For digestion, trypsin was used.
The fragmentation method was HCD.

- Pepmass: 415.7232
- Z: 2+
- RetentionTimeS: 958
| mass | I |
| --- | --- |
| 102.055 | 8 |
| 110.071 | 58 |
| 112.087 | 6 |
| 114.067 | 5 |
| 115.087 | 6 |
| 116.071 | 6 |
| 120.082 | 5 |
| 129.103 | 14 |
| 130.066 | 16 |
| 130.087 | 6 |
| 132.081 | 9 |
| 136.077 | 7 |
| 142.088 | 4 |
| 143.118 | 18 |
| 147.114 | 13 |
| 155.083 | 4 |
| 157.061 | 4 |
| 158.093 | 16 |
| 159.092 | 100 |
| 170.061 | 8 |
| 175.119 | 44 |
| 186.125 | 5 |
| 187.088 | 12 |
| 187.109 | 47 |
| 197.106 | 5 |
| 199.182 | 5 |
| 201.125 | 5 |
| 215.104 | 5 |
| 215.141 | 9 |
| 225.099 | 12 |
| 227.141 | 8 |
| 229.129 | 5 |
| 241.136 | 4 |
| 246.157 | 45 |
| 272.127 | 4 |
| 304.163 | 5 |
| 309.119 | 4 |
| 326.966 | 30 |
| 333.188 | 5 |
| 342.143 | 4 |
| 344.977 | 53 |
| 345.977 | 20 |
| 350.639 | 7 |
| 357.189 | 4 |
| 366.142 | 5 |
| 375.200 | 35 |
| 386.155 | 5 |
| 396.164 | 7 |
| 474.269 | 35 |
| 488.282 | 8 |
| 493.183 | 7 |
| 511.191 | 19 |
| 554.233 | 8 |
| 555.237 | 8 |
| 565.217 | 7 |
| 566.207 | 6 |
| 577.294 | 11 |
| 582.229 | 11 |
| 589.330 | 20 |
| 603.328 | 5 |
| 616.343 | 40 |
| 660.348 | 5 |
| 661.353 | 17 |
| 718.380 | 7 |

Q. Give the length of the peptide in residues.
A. Peptide length = 8 residues.

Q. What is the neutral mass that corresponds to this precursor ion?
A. 829.432 Da, i.e. (m/z − 1.00728) × 2.

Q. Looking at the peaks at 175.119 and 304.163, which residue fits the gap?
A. Taking the difference yields 129.044, in agreement with glutamate (E), residue mass 129.043.

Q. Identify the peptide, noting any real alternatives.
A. DVGAAIER [probable, 95%]

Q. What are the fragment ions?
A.
102.055: Imm-E
112.087: Imm-R-17
158.093: y1-17
175.119: y1
187.109: a2
215.104: b2
272.127: b3
304.163: y2
488.282: y4
616.343: y6

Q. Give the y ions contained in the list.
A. y1, y2, y4 and y6.